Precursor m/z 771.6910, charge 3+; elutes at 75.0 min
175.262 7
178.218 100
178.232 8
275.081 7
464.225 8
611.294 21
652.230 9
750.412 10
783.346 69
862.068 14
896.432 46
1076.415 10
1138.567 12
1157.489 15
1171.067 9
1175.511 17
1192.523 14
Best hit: NC(+57.02)MVAHDFTVK(+114.04)IGDFGMTR
Match probability: 0.90
Other contenders: -
Calculated mass: 2312.0500 Da | Precursor mass error: +0.5 ppm | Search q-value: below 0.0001 | From protein: Insulin receptor (INSR, P06213) | Location: 1164-1182 | Protein's organism: Homo sapiens | Neutral mass: 2312.051 Da
Peak identities: b2 (275.081) | y4 (464.225) | y5 (611.294) | y7 (783.346) | y8 (896.432) | b9 (1076.415) | y9 (1138.567) | b10-H2O (1157.489) | b10 (1175.511)

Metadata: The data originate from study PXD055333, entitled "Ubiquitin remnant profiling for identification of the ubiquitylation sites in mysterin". Biological source: Homo sapiens. The sample: strain: HEK293T; material: cells; genotype: mysterin RING finger mutant (H4014N) overexpression; extract: K-ε-GG ubiquitin remnant peptide enrichment. Proteins were digested with trypsin. Recorded with HCD fragmentation (instrument: Orbitrap Fusion Lumos).